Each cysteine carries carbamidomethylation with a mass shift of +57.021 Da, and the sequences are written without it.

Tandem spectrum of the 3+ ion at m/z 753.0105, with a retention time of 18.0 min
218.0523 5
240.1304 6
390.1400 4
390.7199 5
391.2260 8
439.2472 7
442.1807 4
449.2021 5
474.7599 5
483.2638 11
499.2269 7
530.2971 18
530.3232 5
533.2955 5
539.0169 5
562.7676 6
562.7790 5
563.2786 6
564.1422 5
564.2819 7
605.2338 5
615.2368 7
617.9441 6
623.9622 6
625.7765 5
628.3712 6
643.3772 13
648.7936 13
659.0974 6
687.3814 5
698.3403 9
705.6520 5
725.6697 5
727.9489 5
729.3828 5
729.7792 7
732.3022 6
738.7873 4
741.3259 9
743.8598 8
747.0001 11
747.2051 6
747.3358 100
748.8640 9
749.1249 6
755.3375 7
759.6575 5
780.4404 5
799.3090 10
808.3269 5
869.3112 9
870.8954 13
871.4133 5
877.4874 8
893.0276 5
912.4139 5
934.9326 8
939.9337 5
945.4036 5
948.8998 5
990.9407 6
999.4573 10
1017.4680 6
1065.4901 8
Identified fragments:
mz,ion
530.30,y5
643.38,y6
780.44,y7
390.72,y7(2+)
877.49,y8
439.25,y8(2+)
562.78,y10(2+)
648.79,y12(2+)
698.34,y13(2+)
748.86,y14(2+)
870.90,y16(2+)
934.93,y17(2+)
999.46,y18(2+)
990.94,y18-17(2+)
499.23,b4-18
615.24,b5-17
799.31,b14-17(2+)
747.00,precursor-18(3+)
747.34,precursor-17(3+)
563.28,y10(2+) M+1
Candidate: QMEKDETVGDCSPHIANIGR (confident)
Modifications: only the fixed ones
Precursor error: -7.4 ppm
Matched intensity: 51%
Bonds covered: 11 of 19
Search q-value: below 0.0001
Precursor neutral mass: 2256.010 Da

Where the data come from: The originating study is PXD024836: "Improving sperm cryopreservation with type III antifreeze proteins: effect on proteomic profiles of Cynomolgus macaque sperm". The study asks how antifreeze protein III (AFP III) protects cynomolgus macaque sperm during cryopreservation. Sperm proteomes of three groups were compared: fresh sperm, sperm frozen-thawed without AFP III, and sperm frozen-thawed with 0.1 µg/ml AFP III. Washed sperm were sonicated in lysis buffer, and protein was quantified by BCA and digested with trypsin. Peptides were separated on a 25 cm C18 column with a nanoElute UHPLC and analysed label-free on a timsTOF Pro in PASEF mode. The sample: organism: Macaca fascicularis; material: sperm. Digestion: trypsin. Tandem mass spectra were obtained on timsTOF Pro.